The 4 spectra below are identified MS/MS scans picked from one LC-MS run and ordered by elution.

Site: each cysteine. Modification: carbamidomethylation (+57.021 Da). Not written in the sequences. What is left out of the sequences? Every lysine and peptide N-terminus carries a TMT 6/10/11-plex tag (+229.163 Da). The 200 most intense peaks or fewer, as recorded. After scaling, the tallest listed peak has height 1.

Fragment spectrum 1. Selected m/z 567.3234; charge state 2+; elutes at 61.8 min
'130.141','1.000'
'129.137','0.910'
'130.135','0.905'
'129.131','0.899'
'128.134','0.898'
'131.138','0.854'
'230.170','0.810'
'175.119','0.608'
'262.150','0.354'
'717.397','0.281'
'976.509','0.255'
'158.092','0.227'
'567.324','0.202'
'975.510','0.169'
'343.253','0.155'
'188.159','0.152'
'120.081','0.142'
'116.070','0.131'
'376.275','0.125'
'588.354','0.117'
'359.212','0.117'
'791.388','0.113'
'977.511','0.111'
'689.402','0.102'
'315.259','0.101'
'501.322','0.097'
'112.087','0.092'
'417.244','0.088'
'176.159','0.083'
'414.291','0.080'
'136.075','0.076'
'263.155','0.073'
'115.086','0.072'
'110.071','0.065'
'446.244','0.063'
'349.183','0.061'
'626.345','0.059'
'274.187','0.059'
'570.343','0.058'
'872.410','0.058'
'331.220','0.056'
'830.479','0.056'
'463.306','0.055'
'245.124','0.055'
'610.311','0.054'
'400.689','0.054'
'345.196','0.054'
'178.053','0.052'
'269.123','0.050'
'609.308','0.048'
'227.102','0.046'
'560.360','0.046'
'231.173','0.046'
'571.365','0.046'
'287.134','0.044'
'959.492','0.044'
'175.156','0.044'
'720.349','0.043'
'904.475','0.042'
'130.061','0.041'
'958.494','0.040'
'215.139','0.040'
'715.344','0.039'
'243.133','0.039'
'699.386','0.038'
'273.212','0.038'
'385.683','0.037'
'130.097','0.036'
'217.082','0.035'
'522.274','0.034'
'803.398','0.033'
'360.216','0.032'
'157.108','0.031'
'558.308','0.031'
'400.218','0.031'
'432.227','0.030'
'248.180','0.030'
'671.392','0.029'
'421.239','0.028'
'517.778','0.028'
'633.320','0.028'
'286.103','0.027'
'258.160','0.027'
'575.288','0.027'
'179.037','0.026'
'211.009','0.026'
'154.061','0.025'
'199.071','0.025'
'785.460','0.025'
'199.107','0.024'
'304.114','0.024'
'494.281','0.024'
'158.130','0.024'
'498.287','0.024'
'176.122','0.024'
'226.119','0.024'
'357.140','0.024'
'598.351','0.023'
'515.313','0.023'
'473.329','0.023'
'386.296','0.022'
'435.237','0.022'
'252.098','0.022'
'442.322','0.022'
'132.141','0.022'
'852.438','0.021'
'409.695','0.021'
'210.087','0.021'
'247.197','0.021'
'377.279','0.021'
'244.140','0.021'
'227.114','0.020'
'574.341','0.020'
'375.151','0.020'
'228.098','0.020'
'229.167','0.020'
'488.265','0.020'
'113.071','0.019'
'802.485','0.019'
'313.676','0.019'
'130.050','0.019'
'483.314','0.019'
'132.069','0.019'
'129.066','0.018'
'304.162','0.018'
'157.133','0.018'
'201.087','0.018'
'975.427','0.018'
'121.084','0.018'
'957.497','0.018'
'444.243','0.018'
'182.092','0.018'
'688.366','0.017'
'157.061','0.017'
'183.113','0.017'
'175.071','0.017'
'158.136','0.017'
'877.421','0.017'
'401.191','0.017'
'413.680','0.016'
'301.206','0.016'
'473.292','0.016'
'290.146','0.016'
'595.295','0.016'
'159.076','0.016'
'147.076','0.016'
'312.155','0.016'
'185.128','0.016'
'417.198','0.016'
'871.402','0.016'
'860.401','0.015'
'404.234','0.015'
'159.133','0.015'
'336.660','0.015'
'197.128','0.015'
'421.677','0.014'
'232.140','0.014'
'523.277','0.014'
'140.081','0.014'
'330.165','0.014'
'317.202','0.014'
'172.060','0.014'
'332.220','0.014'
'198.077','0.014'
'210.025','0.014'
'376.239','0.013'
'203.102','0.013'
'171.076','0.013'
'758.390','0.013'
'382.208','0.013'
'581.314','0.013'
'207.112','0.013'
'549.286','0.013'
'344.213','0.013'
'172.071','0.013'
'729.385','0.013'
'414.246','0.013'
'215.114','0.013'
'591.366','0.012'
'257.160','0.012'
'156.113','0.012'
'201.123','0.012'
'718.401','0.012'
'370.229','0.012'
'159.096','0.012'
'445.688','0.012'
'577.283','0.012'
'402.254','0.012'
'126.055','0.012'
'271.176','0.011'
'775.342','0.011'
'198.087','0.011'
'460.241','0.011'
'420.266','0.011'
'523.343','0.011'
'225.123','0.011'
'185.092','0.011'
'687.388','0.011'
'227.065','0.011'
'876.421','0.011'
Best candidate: LASSELER, high, 99%
Calculated monoisotopic mass: 1132.6291 Da
Error: +2.8 ppm
Species: Homo sapiens
Order not shown by the fragments: none
Matched peaks: 130.141 [reporter ion], 129.137 [reporter ion], 130.135 [reporter ion], 129.131 [reporter ion], 128.134 [reporter ion], 131.138 [reporter ion], 230.170 [cleaved tag], 175.119 [y1], 717.397 [b5], 158.092 [y1-NH3], 567.324 [prec^2], 343.253 [b1], 588.354 [b4], 791.388 [y7], 689.402 [a5], 315.259 [a1], 501.322 [b3], 112.087 [R-NH3 immonium], 417.244 [y3], 414.291 [b2], 570.343 [b4-H2O], 830.479 [b6], 560.360 [a4], 231.173 [cleaved tag isotope], 287.134 [y2-NH3], 720.349 [y6], 699.386 [b5-H2O], 157.108 [y1-H2O], 400.218 [y3-NH3], 633.320 [y5], 286.103 [int SSE-H2O], 304.114 [int SSE], 176.122 [y1 isotope], 473.329 [a3], 386.296 [a2], 132.141 [reporter ion isotope], 375.151 [int ASSE], 802.485 [a6], 483.314 [b3-H2O], 304.162 [y2], 312.155 [int SEL-H2O], 417.198 [int SSEL], 330.165 [int SEL], 718.401 [b5 isotope]

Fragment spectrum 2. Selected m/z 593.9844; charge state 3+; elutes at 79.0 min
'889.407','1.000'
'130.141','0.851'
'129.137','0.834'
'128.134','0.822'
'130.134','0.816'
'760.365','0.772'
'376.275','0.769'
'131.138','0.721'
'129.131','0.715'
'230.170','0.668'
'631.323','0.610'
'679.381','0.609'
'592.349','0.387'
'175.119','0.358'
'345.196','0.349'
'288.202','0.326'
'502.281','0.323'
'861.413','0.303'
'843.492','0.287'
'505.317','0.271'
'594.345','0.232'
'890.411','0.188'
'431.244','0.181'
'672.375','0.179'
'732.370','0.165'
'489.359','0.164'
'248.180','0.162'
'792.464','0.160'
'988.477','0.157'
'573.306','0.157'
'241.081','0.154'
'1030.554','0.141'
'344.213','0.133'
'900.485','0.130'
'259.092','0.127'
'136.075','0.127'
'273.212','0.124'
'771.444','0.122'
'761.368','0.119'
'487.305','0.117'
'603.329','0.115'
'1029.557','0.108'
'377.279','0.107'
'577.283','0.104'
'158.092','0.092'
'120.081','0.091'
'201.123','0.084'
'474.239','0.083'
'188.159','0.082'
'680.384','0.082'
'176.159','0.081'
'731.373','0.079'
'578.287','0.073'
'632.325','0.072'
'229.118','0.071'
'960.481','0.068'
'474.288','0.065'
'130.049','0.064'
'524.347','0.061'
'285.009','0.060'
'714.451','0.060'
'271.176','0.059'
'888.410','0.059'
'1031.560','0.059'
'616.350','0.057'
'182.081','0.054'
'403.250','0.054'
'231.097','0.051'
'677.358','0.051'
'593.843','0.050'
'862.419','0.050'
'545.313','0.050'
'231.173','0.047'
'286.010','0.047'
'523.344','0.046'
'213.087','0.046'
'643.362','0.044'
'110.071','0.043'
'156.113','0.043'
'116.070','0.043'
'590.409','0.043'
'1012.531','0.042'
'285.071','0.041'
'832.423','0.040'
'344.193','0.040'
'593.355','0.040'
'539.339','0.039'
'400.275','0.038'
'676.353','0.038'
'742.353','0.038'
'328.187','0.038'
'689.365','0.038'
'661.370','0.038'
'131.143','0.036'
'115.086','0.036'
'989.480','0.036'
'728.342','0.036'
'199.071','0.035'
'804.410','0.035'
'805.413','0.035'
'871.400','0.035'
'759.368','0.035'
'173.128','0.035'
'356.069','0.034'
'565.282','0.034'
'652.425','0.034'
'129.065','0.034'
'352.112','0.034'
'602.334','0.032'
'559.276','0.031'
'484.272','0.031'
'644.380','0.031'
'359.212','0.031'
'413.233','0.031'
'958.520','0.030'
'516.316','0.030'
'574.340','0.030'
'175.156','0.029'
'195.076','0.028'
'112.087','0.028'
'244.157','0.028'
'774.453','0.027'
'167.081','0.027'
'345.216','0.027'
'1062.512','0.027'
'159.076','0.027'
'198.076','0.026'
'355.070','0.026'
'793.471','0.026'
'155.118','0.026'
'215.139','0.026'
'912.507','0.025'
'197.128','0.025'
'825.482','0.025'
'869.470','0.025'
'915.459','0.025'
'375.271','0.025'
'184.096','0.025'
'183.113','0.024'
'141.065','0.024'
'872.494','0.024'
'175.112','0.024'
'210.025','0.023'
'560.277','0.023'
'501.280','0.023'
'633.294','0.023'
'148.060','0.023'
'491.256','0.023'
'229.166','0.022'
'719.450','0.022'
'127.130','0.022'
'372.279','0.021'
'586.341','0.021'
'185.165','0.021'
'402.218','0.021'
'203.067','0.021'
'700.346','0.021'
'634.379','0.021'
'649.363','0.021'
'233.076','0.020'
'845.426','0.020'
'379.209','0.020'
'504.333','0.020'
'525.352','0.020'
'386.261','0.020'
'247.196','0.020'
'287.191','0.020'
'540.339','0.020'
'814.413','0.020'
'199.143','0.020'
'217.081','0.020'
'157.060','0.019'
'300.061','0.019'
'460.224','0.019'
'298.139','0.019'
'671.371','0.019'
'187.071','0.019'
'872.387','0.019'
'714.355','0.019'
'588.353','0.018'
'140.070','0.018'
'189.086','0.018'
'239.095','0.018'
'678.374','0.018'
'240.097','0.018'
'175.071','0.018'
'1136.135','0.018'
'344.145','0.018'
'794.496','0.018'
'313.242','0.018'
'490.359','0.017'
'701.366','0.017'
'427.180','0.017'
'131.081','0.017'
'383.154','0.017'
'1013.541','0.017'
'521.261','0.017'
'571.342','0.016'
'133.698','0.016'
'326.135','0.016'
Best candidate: NSAEEEVLSSEK, high, 99%
Calculated monoisotopic mass: 1778.9304 Da
Error: +0.6 ppm
Species: Homo sapiens
Order not shown by the fragments: none
Matched peaks: 889.407 [b6], 130.141 [reporter ion], 129.137 [reporter ion], 128.134 [reporter ion], 130.134 [reporter ion], 760.365 [b5], 376.275 [y1], 131.138 [reporter ion], 129.131 [reporter ion], 230.170 [cleaved tag], 631.323 [b4], 679.381 [y4], 592.349 [y3], 502.281 [b3], 861.413 [a6], 505.317 [y2], 890.411 [b6 isotope], 431.244 [b2], 732.370 [a5], 792.464 [y5], 988.477 [b7], 241.081 [int EE-H2O], 344.213 [b1], 259.092 [int EE], 761.368 [b5 isotope], 487.305 [y2-H2O], 603.329 [a4], 377.279 [y1 isotope], 201.123 [int LS], 680.384 [y4 isotope], 632.325 [b4 isotope], 229.118 [int EV], 960.481 [a7], 474.288 [a3], 403.250 [a2], 231.097 [int EE-CO], 862.419 [a6 isotope], 231.173 [cleaved tag isotope], 593.355 [y3 isotope], 742.353 [b5-H2O], 661.370 [y4-H2O], 131.143 [reporter ion], 989.480 [b7 isotope], 199.071 [int SE-H2O], 871.400 [b6-H2O], 173.128 [int LS-CO], 484.272 [b3-H2O], 413.233 [b2-H2O], 574.340 [y3-H2O], 244.157 [y2-H2O^2], 774.453 [y5-H2O], 345.216 [b1 isotope], 159.076 [int SA], 793.471 [y5 isotope], 183.113 [int LS-H2O], 141.065 [int SA-H2O], 127.130 [reporter ion], 217.081 [int SE], 157.060 [int SS-H2O], 872.387 [b6-NH3], 189.086 [int SE-CO], 175.071 [int SS], 131.081 [int SA-CO]

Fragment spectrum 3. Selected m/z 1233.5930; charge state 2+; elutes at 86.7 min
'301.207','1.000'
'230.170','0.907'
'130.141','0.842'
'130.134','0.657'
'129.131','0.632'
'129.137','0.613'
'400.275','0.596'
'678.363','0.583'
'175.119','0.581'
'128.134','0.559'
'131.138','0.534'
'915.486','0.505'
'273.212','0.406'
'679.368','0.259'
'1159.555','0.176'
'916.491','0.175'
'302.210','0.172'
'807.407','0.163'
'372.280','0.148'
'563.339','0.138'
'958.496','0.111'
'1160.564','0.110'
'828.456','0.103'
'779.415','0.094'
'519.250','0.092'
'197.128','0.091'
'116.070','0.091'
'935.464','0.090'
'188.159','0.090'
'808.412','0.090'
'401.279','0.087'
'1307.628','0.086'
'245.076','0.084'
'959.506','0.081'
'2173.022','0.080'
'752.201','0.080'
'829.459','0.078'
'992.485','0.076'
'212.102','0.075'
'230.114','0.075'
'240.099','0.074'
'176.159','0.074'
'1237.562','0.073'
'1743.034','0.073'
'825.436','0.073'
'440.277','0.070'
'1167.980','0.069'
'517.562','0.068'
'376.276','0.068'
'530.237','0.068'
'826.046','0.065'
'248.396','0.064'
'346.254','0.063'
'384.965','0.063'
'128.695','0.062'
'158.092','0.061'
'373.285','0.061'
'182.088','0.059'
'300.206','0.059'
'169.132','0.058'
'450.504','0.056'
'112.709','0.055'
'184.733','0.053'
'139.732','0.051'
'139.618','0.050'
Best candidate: AVYDEQGTVDEDSPVLTQDR, high, 99%
Calculated monoisotopic mass: 2465.1761 Da
Error: -1.9 ppm
Species: Homo sapiens
Order not shown by the fragments: T8-D10, E11-D12, P14-L16, T17-D19
Matched peaks: 301.207 [b1], 230.170 [cleaved tag], 130.141 [reporter ion], 130.134 [reporter ion], 129.131 [reporter ion], 129.137 [reporter ion], 400.275 [b2], 678.363 [b4], 175.119 [y1], 128.134 [reporter ion], 131.138 [reporter ion], 915.486 [y8], 273.212 [a1], 679.368 [b4 isotope], 1159.555 [y10], 916.491 [y8 isotope], 302.210 [b1 isotope], 807.407 [b5], 372.280 [a2], 563.339 [b3], 1160.564 [y10 isotope], 828.456 [y7], 779.415 [a5], 519.250 [y4], 197.128 [int PV], 935.464 [b6], 808.412 [b5 isotope], 401.279 [b2 isotope], 1307.628 [b10], 245.076 [int DE], 829.459 [y7 isotope], 992.485 [b7], 212.102 [int TQ-H2O], 230.114 [int TQ], 158.092 [y1-NH3], 373.285 [a2 isotope], 169.132 [int PV-CO]

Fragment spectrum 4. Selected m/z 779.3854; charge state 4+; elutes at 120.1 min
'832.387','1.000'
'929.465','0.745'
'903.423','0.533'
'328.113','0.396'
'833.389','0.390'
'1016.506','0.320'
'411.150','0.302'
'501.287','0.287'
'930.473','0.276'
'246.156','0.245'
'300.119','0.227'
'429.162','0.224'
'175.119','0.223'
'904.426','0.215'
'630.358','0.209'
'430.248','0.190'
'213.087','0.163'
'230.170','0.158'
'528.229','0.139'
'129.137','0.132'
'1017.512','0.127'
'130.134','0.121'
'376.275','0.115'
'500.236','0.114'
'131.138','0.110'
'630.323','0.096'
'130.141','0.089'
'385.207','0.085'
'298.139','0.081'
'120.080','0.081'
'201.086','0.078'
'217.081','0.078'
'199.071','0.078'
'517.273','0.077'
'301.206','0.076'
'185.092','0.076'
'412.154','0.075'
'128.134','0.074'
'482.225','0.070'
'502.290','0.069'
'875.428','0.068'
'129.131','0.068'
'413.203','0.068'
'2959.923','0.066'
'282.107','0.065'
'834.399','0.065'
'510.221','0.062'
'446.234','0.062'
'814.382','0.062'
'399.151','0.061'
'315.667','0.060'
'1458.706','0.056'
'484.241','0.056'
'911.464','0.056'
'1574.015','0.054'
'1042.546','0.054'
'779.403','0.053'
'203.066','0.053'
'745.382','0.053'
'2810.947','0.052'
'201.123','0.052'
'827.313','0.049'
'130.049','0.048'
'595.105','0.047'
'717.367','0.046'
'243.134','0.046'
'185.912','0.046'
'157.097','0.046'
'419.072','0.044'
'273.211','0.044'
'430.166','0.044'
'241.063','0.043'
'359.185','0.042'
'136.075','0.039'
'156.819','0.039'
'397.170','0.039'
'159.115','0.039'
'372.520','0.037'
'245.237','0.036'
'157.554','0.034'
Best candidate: AEAESDALPDDTVIESEALPSDIAAEAR, high, 99%
Calculated monoisotopic mass: 3113.5091 Da
Error: +1.1 ppm
Species: Homo sapiens
Order not shown by the fragments: P9-I14, E15-A18, P20-S21, A25-E26
Matched peaks: 832.387 [b6], 929.465 [y9], 903.423 [b7], 328.113 [int PDD], 833.389 [b6 isotope], 1016.506 [b8], 501.287 [b3], 930.473 [y9 isotope], 246.156 [y2], 300.119 [int PSD], 429.162 [int PDDT], 175.119 [y1], 904.426 [b7 isotope], 630.358 [y6], 430.248 [b2], 213.087 [int PD], 230.170 [cleaved tag], 528.229 [int PDDTV], 129.137 [reporter ion], 1017.512 [b8 isotope], 130.134 [reporter ion], 131.138 [reporter ion], 630.323 [b4], 130.141 [reporter ion], 385.207 [int IAAE], 201.086 [int EA], 217.081 [int ES], 199.071 [int ES-H2O], 517.273 [y5], 301.206 [b1], 185.092 [int PS], 128.134 [reporter ion], 502.290 [b3 isotope], 875.428 [a7], 129.131 [reporter ion], 413.203 [int LPSD], 282.107 [int PSD-H2O], 834.399 [b6 2nd isotope], 446.234 [y4], 814.382 [b6-H2O], 1458.706 [y14], 484.241 [int PSDIA], 911.464 [y9-H2O], 1042.546 [y10], 203.066 [int SD], 745.382 [y7], 201.123 [int TV], 717.367 [b5], 243.134 [int IE], 157.097 [int PS-CO], 273.211 [a1], 430.166 [int PDDT isotope]

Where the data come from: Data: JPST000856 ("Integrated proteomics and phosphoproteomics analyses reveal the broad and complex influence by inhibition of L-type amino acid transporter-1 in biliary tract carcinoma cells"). Material from Homo sapiens was analysed. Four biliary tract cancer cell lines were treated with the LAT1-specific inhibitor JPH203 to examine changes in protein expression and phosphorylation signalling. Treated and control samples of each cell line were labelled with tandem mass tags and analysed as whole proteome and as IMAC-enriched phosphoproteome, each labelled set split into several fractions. Recorded for this sample: strain: KKU-213; material: biliary tract cancer cells; extract: whole proteome. Proteins were cut into peptides with trypsin. Acquisition was done on Q Exactive.